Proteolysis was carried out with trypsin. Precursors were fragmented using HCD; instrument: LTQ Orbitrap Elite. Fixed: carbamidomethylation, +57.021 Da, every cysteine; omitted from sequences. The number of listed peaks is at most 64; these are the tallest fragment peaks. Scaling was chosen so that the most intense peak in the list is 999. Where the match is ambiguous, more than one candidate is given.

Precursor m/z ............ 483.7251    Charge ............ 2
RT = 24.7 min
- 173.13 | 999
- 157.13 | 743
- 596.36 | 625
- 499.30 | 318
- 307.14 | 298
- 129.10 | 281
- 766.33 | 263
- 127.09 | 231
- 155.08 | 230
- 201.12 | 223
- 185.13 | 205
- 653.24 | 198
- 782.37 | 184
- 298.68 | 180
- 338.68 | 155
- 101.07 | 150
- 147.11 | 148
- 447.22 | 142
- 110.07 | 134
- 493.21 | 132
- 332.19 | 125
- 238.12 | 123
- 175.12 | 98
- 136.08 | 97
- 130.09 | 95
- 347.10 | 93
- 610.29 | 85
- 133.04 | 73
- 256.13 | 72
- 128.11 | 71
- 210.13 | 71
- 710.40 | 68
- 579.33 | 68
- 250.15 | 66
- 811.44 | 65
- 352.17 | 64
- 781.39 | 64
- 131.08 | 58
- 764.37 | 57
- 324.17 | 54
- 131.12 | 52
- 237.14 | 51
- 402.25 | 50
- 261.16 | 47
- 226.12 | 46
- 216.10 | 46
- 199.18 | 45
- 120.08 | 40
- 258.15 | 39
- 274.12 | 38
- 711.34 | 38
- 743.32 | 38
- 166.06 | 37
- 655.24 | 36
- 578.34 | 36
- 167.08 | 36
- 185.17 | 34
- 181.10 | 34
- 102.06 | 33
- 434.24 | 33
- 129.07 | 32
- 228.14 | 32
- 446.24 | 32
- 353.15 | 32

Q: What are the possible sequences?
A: TVLCGECK - 99%

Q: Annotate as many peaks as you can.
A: 147.11 = y1+, 307.14 = y2+, 493.21 = y4+, 653.24 = y5+, 766.33 = y6+, 201.12 = b2+, 129.10 = y1-H2O+, 130.09 = y1-NH3+, 173.13 = a2+, 347.10 = int(CGE), 102.06 = imm E, 133.04 = imm C(cam)